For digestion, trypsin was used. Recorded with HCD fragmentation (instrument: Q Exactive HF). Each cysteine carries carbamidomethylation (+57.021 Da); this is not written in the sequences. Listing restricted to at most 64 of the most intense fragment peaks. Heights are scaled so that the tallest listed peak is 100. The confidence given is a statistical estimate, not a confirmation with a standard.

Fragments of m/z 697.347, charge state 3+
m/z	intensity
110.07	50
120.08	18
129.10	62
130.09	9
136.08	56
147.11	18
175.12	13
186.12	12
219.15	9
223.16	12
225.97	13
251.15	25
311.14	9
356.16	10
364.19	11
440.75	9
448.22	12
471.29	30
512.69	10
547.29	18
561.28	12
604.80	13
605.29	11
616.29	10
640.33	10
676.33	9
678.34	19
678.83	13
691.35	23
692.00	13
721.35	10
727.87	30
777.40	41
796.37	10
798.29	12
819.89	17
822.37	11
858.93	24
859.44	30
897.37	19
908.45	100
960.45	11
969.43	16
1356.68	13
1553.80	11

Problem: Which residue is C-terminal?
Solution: The residue is arginine (R).

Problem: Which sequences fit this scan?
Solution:
1. GSQTYVVFDGKPTTPYSSR: secure, 99%

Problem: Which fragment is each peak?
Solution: [(120.08, "imm(F)"), (136.08, "imm(Y)"), (175.12, "y1"), (186.12, "internal GK"), (356.16, "b4-18"), (448.22, "internal FDGK"), (547.29, "y10^2+"), (604.80, "y11^2+"), (640.33, "b12^2+"), (678.34, "y12^2+"), (691.35, "p-18^3+"), (727.87, "y13^2+"), (777.40, "y14^2+"), (858.93, "y15^2+"), (859.44, "y15^2+ iso1"), (908.45, "y8"), (1553.80, "y14")]

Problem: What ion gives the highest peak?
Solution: m/z 908.45 is assigned as y8, that is, the last 8 residues (PTTPYSSR), charge 1+.